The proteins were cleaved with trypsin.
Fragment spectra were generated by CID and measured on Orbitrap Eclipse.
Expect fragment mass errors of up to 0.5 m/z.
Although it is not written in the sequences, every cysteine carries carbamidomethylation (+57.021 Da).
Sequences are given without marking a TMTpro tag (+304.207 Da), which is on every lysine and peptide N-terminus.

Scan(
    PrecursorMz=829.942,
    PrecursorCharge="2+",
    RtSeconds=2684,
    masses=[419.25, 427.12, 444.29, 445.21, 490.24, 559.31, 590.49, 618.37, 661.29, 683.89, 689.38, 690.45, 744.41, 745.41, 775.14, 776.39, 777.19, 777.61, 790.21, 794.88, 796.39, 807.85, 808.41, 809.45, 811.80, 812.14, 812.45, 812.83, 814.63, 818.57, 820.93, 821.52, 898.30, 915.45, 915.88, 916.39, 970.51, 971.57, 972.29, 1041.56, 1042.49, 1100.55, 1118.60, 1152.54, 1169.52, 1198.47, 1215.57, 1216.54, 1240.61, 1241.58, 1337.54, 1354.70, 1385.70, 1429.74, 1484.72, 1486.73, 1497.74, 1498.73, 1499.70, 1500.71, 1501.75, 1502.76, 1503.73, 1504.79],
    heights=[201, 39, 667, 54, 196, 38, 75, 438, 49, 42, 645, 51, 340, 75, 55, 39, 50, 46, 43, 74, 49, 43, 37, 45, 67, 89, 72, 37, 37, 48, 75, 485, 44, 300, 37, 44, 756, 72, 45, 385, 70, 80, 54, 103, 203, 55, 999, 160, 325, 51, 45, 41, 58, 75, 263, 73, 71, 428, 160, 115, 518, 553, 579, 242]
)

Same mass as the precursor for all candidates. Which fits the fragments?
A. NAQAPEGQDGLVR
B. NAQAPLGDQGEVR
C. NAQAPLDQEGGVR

Final answer: A, NAQAPEGQDGLVR. Totals of matched b and y ions: 17 for A, 10 for B and 10 for C.

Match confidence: 99%
Fragment ions:
y4	444.29
y5	559.31
y7	744.41
y9	970.51
y10	1041.56
y11	1169.52
y12	1240.61
b1	419.25
b2	490.24
b3	618.37
b4	689.38
b6	915.45
b8	1100.55
b9	1215.57
b11	1385.70
b12	1484.72
y11-NH3	1152.54
b9-NH3	1198.47
a4	661.29
p-H2O++	820.93
y4 iso1	445.21
b4 iso1	690.45
y7 iso1	745.41
y9 iso1	971.57
y10 iso1	1042.49
b9 iso1	1216.54
y12 iso1	1241.58